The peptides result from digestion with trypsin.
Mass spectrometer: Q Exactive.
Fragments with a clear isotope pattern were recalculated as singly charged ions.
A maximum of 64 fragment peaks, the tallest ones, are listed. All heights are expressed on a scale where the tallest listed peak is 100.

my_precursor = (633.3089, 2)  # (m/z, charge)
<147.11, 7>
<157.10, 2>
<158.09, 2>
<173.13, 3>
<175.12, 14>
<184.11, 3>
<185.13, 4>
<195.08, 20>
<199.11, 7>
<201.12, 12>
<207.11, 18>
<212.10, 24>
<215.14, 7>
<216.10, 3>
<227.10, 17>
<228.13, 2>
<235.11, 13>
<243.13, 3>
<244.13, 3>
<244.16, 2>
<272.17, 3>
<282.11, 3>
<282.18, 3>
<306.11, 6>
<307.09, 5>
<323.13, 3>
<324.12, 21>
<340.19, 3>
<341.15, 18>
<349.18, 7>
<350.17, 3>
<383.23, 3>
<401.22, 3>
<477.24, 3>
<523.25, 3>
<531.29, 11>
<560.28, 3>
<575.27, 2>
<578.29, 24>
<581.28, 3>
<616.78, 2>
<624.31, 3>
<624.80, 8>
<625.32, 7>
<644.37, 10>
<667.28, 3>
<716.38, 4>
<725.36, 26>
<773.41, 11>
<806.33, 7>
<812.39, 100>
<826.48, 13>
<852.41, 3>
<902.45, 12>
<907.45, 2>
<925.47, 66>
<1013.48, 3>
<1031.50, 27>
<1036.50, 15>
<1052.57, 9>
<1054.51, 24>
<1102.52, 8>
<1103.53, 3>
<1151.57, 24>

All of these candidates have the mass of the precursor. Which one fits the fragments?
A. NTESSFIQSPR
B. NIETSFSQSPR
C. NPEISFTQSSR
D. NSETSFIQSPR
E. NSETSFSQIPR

C, i.e. NPEISFTQSSR. Matched ions (b and y): 4 for A, 4 for B, 11 for C, 3 for D and 3 for E.

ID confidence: 99%
Peaks accounted for: 158.09 -> y1-NH3 | 173.13 -> internal IS-CO | 175.12 -> y1 | 184.11 -> a2 | 195.08 -> b2-NH3 | 199.11 -> internal PE-CO | 201.12 -> internal IS | 207.11 -> internal SF-CO | 212.10 -> b2 | 215.14 -> internal EI-CO | 216.10 -> internal QS | 227.10 -> internal PE | 235.11 -> internal SF | 243.13 -> internal EI | 323.13 -> b3-H2O | 324.12 -> b3-NH3 | 340.19 -> internal PEI | 341.15 -> b3 | 349.18 -> y3 | 477.24 -> y4 | 523.25 -> b5-H2O | 560.28 -> y5-H2O | 578.29 -> y5 | 725.36 -> y6 | 812.39 -> y7 | 907.45 -> y8-H2O | 925.47 -> y8 | 1036.50 -> y9-H2O | 1054.51 -> y9 | 1151.57 -> y10